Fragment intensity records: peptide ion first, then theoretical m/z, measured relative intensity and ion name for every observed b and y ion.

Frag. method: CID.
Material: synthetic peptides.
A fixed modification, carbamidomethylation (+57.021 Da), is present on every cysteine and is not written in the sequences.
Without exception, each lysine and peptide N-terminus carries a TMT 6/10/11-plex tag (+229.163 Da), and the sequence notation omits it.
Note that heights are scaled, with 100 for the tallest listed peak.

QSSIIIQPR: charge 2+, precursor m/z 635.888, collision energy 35
272.1717: 17 = y2+
358.2288: 40 = b1+
400.2303: 10 = y3+
445.2608: 19 = b2+
513.3143: 15 = y4+
532.2928: 29 = b3+
626.3984: 36 = y5+
645.3769: 47 = b4+
739.4825: 20 = y6+
758.4610: 93 = b5+
826.5145: 31 = y7+
871.5450: 57 = b6+
913.5466: 100 = y8+
999.6036: 68 = b7+
1096.6564: 7 = b8+

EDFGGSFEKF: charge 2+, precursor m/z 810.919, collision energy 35
359.2128: 19 = b1+
474.2397: 86 = b2+
500.7687: 1 = y7++
523.3442: 37 = y2+
574.3029: 2 = y8++
621.3082: 16 = b3+
652.3867: 8 = y3+
678.3297: 14 = b4+
728.3796: 100 = b9++
735.3511: 9 = b5+
799.4551: 7 = y4+
822.3831: 7 = b6+
886.4872: 9 = y5+
943.5087: 14 = y6+
969.4515: 7 = b7+
1000.5301: 32 = y7+
1098.4941: 37 = b8+
1147.5985: 89 = y8+
1262.6255: 23 = y9+

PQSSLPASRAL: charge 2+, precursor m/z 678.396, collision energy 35
307.6847: 6 = y6++
359.2401: 3 = y3+
446.2722: 3 = y4+
455.2816: 10 = b2+
517.3093: 1 = y5+
542.3136: 12 = b3+
577.3300: 100 = b9++
612.8485: 21 = b10++
614.3621: 31 = y6+
629.3456: 25 = b4+
727.4461: 12 = y7+
742.4297: 60 = b5+
814.4781: 19 = y8+
839.4824: 1 = b6+
901.5101: 16 = y9+
910.5195: 13 = b7+
997.5516: 9 = b8+
1029.5687: 6 = y10+

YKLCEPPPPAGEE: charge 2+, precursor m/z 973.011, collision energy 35
393.2336: 1 = b1+
502.2144: 5 = y5+
599.2672: 32 = y6+
625.3544: 26 = b6++
673.8808: 25 = b7++
696.3199: 24 = y7+
722.4072: 15 = b8++
750.4915: 5 = b2+
770.9335: 4 = b9++
793.3727: 91 = y8+
806.4521: 28 = b10++
834.9628: 15 = b11++
863.5755: 8 = b3+
899.4841: 49 = b12++
922.4153: 3 = y9+
1023.6061: 8 = b4+
1082.4459: 1 = y10+
1152.6487: 100 = b5+
1249.7015: 24 = b6+
1346.7543: 5 = b7+

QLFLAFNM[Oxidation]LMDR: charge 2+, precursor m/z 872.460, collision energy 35
358.2288: 100 = b1+
471.3128: 100 = b2+
618.3813: 100 = b3+
731.4653: 100 = b4+
802.5024: 100 = b5+
949.5709: 100 = b6+
1013.4543: 50 = y8+
1323.7333: 50 = b9+
1569.8007: 50 = b11+

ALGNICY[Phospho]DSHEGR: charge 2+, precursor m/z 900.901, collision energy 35
301.2073: 13 = b1+
361.1830: 4 = y3+
414.2914: 10 = b2+
471.3128: 7 = b3+
472.1689: 4 = y7++
498.2419: 9 = y4+
552.1843: 2 = y8++
585.2739: 100 = y5+
608.7263: 1 = y9++
665.7477: 4 = y10++
694.2585: 4 = y11++
698.4398: 16 = b5+
700.3009: 10 = y6+
720.8127: 4 = b10++
750.8005: 4 = y12++
785.3339: 8 = b11++
813.8447: 16 = b12++
858.4705: 20 = b6+
943.3306: 6 = y7+
1101.5001: 5 = b7+
1103.3612: 13 = y8+
1216.5271: 72 = b8+
1303.5591: 3 = b9+
1330.4882: 4 = y10+
1387.5096: 17 = y11+
1440.6180: 8 = b10+
1500.5938: 10 = y12+
1569.6606: 11 = b11+
1626.6821: 8 = b12+

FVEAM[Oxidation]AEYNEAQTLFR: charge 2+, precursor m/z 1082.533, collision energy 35
322.1874: 5 = y2+
377.2386: 40 = b1+
435.2714: 8 = y3+
476.3070: 47 = b2+
536.3191: 25 = y4+
605.3496: 100 = b3+
664.3777: 15 = y5+
676.3867: 61 = b4+
735.4148: 79 = y6+
744.8430: 2 = y12++
780.3616: 2 = y13++
823.4221: 47 = b5+
844.8829: 5 = y14++
864.4574: 24 = y7+
894.4592: 35 = b6+
978.5003: 36 = y8+
1023.5018: 61 = b7+
1141.5636: 99 = y9+
1186.5652: 30 = b8+
1270.6062: 58 = y10+
1300.6082: 10 = b9+
1341.6433: 83 = y11+
1429.6508: 38 = b10+
1488.6787: 23 = y12+
1500.6879: 14 = b11+
1559.7158: 49 = y13+
1628.7463: 14 = b12+
1688.7584: 38 = y14+
1729.7941: 6 = b13+
1787.8269: 31 = y15+
1842.8782: 3 = b14+
1989.9465: 17 = b15+

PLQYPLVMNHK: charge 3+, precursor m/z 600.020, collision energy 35
188.6415: 1 = y1++
257.1710: 23 = y2++
314.1924: 16 = y3++
376.2757: 76 = y1+
379.7127: 24 = y4++
429.2469: 22 = y5++
440.3070: 8 = b2+
485.7889: 3 = y6++
513.3347: 66 = y2+
534.3153: 25 = y7++
568.3656: 49 = b3+
615.8469: 7 = y8++
627.3776: 58 = y3+
679.8762: 2 = y9++
711.8919: 19 = b10++
731.4290: 100 = b4+
736.4183: 27 = y10++
758.4181: 60 = y4+
828.4817: 2 = b5+
857.4865: 16 = y5+
941.5658: 68 = b6+
970.5706: 4 = y6+
1040.6342: 43 = b7+
1067.6233: 6 = y7+
1171.6747: 10 = b8+
1285.7177: 12 = b9+

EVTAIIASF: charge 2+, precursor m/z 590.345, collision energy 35
253.1183: 56 = y2+
324.1554: 28 = y3+
437.2395: 39 = y4+
458.2812: 11 = b2+
550.3235: 6 = y5+
559.3289: 28 = b3+
630.3660: 6 = b4+
743.4501: 78 = b5+
856.5341: 94 = b6+
927.5712: 100 = b7+
1014.6033: 6 = b8+

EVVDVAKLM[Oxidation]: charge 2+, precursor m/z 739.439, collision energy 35
359.2128: 3 = b1+
458.2812: 3 = b2+
557.3496: 2 = b3+
560.3359: 1 = y8++
600.3737: 6 = b7++
636.3952: 2 = y3+
656.9156: 9 = b8++
672.3766: 7 = b4+
707.4323: 100 = y4+
771.4450: 2 = b5+
806.5007: 3 = y5+
842.4821: 2 = b6+
921.5276: 1 = y6+
1020.5961: 3 = y7+
1119.6646: 1 = y8+